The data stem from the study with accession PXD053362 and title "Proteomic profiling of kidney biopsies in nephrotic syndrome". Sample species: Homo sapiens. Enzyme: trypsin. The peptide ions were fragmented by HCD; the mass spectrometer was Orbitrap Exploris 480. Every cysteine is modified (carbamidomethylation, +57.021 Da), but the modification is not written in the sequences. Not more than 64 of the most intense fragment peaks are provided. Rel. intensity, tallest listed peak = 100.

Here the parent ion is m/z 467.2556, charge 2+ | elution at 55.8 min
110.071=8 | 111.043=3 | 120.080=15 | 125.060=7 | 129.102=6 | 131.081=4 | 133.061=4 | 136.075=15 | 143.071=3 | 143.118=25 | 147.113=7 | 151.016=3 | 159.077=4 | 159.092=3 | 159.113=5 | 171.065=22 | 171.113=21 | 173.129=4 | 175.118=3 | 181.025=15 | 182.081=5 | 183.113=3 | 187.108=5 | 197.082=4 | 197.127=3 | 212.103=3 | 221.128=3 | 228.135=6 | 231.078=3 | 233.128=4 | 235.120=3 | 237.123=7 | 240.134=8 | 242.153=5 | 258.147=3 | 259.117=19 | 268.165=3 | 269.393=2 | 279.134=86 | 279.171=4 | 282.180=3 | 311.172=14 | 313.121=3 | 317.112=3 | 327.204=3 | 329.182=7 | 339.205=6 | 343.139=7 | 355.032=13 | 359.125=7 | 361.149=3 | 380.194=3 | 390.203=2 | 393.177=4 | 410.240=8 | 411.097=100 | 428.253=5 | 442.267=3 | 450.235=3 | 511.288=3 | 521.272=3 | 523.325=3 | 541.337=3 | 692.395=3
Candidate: VAASVLNPY
Confidence in the match: 99%
Next best: nothing close
Formula: C43H68N10O13; Calculated monoisotopic mass: 932.4967 Da; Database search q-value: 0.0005; Protein's organism: Homo sapiens; Observed mass: 932.497 Da; Specificity: one end was not made by the enzyme
Peak labels: 182.081: y1; 279.134: y2; 393.177: y3; 171.113: b2; 242.153: b3; 329.182: b4; 428.253: b5; 541.337: b6; 311.172: b4-H2O; 410.240: b5-H2O; 523.325: b6-H2O; 143.118: a2; 240.134: internal ASV-H2O; 258.147: internal ASV; 327.204: internal VLN; 136.075: Imm-Y